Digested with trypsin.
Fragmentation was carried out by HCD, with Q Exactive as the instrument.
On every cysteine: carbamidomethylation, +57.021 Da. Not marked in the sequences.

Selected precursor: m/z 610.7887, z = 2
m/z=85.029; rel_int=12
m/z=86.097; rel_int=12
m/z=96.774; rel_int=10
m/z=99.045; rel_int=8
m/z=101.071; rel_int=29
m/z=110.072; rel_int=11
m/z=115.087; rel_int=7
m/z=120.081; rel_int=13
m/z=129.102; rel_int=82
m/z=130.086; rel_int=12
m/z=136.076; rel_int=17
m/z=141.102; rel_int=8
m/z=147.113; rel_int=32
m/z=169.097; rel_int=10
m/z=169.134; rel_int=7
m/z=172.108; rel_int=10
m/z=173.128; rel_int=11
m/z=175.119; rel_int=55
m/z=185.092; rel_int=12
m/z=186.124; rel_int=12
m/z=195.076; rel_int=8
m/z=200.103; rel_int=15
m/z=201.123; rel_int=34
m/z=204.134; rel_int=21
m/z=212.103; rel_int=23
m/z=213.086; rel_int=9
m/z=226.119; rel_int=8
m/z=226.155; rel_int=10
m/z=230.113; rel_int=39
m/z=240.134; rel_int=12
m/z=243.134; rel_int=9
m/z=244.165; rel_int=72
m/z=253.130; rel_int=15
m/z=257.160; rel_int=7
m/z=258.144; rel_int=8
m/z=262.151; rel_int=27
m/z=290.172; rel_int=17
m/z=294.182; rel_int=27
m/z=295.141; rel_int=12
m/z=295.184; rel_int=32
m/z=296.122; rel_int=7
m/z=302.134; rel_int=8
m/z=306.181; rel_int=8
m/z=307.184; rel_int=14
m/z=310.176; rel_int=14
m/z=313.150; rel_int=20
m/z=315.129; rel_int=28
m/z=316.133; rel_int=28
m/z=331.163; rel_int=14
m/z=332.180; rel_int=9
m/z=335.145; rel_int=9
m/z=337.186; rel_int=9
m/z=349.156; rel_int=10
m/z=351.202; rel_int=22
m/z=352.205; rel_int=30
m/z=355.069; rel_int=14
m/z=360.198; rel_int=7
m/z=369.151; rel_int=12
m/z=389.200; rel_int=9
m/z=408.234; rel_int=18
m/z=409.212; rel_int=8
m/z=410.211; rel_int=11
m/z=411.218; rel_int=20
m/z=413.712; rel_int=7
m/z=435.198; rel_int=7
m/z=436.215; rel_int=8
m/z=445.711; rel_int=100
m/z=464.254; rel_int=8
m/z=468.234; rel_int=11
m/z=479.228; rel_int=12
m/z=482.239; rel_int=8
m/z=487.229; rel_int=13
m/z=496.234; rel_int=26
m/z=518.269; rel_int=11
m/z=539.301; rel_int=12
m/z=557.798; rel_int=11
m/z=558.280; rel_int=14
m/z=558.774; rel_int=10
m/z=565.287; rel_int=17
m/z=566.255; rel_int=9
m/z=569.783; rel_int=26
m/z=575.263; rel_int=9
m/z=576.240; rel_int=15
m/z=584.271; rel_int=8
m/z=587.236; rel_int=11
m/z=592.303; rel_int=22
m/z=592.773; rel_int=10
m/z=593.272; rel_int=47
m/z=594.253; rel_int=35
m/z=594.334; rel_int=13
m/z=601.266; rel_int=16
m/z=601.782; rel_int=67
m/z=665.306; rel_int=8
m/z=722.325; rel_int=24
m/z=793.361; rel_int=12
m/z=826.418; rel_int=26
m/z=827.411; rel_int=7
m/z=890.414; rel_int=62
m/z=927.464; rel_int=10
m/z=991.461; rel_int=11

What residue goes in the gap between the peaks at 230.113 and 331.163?
Subtraction gives 101.050, which matches the residue mass of threonine (T) (101.048).

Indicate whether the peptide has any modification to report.
Yes, specifically oxidation on M7.

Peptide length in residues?
The peptide has 12 residues.

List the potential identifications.
QTTPAGM[Oxidation]SAANR
Confidence: firm

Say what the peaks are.
m/z 101.071: a1
m/z 175.119: y1
m/z 212.103: b2-H2O
m/z 213.086: b2-NH3
m/z 226.119: int(PAG)
m/z 230.113: b2
m/z 313.150: b3-H2O
m/z 331.163: b3
m/z 360.198: y3
m/z 413.712: y9-CH4SO^2
m/z 445.711: y9^2
m/z 487.229: y10-H2O^2
m/z 496.234: y10^2
m/z 518.269: y5
m/z 601.782: precursor-H2O^2
m/z 665.306: y6
m/z 722.325: y7
m/z 793.361: y8
m/z 826.418: y9-CH4SO
m/z 890.414: y9
m/z 927.464: y10-CH4SO
m/z 991.461: y10

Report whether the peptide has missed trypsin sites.
No site was missed.